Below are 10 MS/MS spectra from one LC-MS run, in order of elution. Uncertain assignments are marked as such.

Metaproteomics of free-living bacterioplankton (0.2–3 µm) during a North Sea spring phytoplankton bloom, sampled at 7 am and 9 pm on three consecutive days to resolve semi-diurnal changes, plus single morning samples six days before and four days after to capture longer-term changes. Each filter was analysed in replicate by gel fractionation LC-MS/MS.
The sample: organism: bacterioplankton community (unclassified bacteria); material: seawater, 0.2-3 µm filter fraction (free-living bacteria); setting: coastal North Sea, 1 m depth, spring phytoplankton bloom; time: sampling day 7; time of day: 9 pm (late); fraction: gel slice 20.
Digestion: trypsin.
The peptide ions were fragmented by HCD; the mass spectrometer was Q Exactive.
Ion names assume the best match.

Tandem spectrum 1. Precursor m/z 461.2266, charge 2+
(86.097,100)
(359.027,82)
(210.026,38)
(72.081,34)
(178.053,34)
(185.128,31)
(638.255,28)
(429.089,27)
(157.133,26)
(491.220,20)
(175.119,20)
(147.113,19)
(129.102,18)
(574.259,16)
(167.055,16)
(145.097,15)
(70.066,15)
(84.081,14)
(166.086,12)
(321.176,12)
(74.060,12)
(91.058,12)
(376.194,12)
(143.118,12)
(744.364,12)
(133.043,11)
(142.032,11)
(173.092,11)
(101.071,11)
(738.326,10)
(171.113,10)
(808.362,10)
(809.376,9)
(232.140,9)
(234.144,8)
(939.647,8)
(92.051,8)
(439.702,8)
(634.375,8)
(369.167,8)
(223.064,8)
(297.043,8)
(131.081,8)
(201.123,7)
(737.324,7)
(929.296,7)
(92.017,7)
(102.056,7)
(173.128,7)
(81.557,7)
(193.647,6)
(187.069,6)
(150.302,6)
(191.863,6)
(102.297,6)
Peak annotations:
175.12 → y1
376.19 → y3
491.22 → y4
638.26 → y5
737.32 → y6
369.17 → y6++
808.36 → y7
185.13 → b2
574.26 → y5-CH4SO
744.36 → y7-CH4SO
157.13 → a2
72.08 → imm V
86.10 → imm L/I
Peptide call: IAVM[+15.9949]DSNR
Confidence: strong
Could also be: none close
Calculated mass: 920.4386 Da
Cleavages seen: 6 of 7

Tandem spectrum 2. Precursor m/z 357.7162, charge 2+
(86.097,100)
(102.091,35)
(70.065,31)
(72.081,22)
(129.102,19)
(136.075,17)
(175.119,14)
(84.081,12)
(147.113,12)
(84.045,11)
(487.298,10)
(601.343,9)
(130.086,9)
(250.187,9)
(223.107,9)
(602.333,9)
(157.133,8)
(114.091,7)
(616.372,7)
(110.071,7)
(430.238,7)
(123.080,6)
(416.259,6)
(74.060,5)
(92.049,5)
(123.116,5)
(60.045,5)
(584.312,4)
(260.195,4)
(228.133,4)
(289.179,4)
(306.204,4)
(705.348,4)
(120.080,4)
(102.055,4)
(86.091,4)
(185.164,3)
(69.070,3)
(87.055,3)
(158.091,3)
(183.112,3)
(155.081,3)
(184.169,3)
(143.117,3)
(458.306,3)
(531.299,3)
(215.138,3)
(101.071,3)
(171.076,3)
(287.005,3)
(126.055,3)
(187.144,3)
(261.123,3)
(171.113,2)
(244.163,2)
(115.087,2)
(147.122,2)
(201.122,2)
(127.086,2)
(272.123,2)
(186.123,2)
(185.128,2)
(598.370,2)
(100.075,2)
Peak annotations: -
Peptide call: not identified

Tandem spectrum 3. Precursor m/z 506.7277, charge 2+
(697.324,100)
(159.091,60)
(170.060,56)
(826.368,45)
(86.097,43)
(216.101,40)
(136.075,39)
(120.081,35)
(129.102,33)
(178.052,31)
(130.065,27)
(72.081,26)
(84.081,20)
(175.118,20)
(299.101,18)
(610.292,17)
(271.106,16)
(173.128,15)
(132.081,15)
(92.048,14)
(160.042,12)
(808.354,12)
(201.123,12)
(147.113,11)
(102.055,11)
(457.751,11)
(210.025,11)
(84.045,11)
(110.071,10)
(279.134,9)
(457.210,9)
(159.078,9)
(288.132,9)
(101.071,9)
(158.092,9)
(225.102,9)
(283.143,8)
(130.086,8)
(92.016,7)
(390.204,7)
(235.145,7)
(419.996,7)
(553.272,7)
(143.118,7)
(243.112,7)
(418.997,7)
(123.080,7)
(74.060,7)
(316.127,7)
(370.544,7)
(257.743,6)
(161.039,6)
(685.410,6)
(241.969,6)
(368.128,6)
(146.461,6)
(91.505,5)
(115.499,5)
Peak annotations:
175.12 → y1
390.20 → y3
553.27 → y4
610.29 → y5
697.32 → y6
826.37 → y7
316.13 → b2
158.09 → y1-NH3
808.35 → y7-H2O
288.13 → a2
74.06 → imm T
84.05 → imm E-H2O
102.06 → imm E
136.08 → imm Y
159.09 → imm W
Peptide call: WESGYNTR
Confidence: strong
Could also be: none close
Calculated mass: 1011.4410 Da
Cleavages seen: 6 of 7

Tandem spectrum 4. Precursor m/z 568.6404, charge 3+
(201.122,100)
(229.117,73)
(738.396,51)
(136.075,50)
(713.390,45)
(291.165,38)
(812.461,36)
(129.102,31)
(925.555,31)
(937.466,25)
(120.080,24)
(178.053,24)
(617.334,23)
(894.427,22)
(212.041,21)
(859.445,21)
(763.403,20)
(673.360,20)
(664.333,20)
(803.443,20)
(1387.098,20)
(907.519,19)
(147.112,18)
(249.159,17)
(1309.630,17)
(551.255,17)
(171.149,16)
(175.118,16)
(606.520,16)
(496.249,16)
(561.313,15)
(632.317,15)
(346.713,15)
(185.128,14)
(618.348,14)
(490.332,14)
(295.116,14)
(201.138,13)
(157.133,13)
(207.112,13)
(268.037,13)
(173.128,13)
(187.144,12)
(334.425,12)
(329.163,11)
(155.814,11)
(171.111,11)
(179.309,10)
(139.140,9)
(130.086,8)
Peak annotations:
147.11 → y1
291.17 → y3
713.39 → y7
812.46 → y8
617.33 → y12++
738.40 → y14++
229.12 → b2
129.10 → y1-H2O
130.09 → y1-NH3
201.12 → a2
Peptide call: VELENGHIVTAHISGK
Confidence: strong
Could also be: none close
Calculated mass: 1702.9002 Da
Cleavages seen: 6 of 15

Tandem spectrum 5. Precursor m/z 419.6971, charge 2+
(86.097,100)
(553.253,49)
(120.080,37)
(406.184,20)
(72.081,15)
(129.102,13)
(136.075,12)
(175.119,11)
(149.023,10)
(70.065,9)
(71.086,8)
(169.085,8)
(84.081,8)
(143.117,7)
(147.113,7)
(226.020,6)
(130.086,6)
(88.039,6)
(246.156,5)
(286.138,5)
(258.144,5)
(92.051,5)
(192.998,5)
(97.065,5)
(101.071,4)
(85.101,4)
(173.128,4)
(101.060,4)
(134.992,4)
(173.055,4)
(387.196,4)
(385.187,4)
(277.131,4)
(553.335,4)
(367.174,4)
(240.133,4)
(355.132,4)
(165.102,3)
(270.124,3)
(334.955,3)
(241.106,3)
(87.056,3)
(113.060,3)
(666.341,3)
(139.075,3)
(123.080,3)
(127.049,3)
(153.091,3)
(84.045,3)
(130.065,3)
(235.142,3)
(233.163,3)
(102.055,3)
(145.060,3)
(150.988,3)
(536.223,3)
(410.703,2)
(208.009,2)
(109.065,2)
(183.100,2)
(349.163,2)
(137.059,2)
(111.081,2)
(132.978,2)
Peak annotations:
175.12 → y1
246.16 → y2
406.18 → y3
553.25 → y4
277.13 → y4++
666.34 → y5
173.06 → b2
286.14 → b3
536.22 → y4-NH3
88.04 → a1
145.06 → a2
258.14 → a3
86.10 → imm L/I
120.08 → imm F
Peptide call: DGLFC[+57.0215]AR
Confidence: weak
Could also be: none close

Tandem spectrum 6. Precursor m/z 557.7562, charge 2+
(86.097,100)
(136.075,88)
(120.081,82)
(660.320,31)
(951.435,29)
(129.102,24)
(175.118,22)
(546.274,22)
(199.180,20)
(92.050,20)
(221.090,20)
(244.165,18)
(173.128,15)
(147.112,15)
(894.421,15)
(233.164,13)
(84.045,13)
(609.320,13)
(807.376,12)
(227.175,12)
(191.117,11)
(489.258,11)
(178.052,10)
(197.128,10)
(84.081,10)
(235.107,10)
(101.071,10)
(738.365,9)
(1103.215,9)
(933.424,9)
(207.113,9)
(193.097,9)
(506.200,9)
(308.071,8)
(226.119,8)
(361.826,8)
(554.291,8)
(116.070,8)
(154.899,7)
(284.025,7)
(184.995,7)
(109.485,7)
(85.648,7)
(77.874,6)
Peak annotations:
175.12 → y1
489.26 → y4
546.27 → y5
660.32 → y6
807.38 → y7
894.42 → y8
951.44 → y9
221.09 → b2
933.42 → y9-H2O
193.10 → a2
207.11 → internal SF-CO
235.11 → internal SF
120.08 → imm F
136.08 → imm Y
Peptide call: YGSFNGGAWR
Confidence: very strong
Could also be: none close
Calculated mass: 1113.4992 Da
Cleavages seen: 7 of 9

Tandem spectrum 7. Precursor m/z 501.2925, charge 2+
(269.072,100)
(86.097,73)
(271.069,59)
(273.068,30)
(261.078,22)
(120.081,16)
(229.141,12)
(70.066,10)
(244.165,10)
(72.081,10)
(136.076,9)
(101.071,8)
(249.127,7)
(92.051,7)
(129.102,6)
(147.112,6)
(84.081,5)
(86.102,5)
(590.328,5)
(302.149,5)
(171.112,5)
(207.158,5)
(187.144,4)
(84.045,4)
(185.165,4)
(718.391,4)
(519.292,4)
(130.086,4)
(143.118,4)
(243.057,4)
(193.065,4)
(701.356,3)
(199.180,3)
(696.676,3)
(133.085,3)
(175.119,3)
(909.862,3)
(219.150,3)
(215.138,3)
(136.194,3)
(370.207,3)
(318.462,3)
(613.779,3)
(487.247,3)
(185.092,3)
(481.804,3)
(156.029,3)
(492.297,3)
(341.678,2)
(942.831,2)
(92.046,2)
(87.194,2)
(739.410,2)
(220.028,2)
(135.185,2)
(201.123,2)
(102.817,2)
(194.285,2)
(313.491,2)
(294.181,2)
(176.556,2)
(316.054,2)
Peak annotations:
147.11 → y1
244.17 → y2
519.29 → y4
590.33 → y5
718.39 → y6
171.11 → b2
129.10 → y1-H2O
130.09 → y1-NH3
701.36 → y6-NH3
143.12 → a2
370.21 → internal GIQA
70.07 → imm P
84.05 → imm Q-NH3
84.08 → imm K-NH3
86.10 → imm L/I
101.07 → imm Q
120.08 → imm F
Peptide call: LGIQAFQPK
Confidence: strong
Could also be: none close
Calculated mass: 1000.5706 Da
Cleavages seen: 6 of 8

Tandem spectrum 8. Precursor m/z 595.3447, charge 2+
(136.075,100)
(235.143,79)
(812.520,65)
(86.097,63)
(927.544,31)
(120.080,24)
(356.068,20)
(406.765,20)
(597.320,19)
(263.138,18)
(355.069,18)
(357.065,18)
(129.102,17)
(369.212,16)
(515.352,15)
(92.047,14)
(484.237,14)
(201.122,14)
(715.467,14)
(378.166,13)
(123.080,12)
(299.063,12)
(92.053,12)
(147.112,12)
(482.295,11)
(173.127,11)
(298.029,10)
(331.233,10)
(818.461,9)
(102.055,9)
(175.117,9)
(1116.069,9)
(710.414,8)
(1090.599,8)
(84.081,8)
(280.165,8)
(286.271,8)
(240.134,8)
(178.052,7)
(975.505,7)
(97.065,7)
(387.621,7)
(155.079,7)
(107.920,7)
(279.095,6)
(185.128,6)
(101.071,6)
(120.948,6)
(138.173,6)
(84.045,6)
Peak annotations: -
Peptide call: unknown

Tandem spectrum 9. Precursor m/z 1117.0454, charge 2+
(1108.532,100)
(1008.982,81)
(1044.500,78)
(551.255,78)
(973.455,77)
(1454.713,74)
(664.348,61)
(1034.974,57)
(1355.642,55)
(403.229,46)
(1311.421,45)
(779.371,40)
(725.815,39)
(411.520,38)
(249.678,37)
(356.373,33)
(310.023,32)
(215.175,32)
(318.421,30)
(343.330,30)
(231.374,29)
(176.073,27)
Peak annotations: -
Peptide call: not identified

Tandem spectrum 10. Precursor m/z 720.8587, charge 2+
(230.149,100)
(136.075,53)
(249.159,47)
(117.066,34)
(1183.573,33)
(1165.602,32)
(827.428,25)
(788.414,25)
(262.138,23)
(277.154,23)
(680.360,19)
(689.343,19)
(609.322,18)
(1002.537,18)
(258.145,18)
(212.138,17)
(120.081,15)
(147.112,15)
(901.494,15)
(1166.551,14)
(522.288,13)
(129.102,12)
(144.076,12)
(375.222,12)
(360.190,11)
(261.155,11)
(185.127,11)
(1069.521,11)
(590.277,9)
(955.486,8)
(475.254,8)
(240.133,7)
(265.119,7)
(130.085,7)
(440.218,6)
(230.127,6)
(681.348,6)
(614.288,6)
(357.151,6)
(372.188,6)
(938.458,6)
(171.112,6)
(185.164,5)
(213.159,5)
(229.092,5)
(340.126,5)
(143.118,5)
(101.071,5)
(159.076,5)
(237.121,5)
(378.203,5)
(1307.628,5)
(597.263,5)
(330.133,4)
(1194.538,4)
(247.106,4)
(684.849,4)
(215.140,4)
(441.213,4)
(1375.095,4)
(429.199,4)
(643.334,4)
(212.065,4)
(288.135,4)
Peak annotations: -
Peptide call: unidentified